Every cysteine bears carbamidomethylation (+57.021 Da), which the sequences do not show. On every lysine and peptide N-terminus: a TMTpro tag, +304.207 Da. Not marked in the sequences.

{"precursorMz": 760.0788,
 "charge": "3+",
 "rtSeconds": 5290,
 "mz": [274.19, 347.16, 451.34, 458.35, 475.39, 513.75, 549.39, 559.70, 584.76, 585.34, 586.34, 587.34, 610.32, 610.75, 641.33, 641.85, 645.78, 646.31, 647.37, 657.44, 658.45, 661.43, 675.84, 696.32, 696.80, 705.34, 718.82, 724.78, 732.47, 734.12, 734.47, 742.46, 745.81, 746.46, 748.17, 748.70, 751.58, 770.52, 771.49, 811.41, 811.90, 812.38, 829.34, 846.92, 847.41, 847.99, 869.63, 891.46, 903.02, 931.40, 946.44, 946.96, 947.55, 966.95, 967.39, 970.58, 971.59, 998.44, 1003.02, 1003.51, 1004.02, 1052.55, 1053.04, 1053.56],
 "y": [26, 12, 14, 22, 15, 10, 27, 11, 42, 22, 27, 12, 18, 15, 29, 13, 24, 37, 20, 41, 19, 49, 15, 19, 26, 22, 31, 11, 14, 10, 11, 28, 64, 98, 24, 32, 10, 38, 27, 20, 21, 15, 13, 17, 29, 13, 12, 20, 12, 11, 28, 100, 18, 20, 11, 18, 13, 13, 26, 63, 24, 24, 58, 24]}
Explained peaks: {"274.19": "y2", "458.35": "y4", "586.34": "y5", "587.34": "y5 iso1", "657.44": "y6", "658.45": "y6 iso1", "705.34": "b4 or b12^2", "745.81": "b13-H2O^2", "770.52": "y7", "811.41": "b14^2", "846.92": "b15^2", "869.63": "y8", "946.96": "b17^2", "970.58": "y9", "971.59": "y9 iso1", "1003.51": "b18^2", "1053.04": "b19^2"}
Candidate peptides: {"DDVAGDGTTTATVLAQALVR": "90%"}
Modified residues: only the fixed ones
Molecular formula: C90[13C]7H165N25[15N]2O35
Precursor mass error: +0.4 ppm
Intensity explained: 36%
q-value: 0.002
Neutral mass: 2277.215 Da
Cleavage: one end was not made by the enzyme

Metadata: The sample was sourced from Streptomyces formicae. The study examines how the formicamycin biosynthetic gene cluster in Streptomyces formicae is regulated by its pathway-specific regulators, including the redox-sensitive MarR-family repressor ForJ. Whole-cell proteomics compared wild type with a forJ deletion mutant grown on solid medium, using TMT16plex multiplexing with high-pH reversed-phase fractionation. Conditions of this sample: material: whole-cell biomass; medium: SFM agar; time: 5 days growth. The digesting enzyme was trypsin. Fragmentation was carried out by CID, with Orbitrap Eclipse as the instrument. Fragment masses are of low resolution, good to about 0.5 m/z.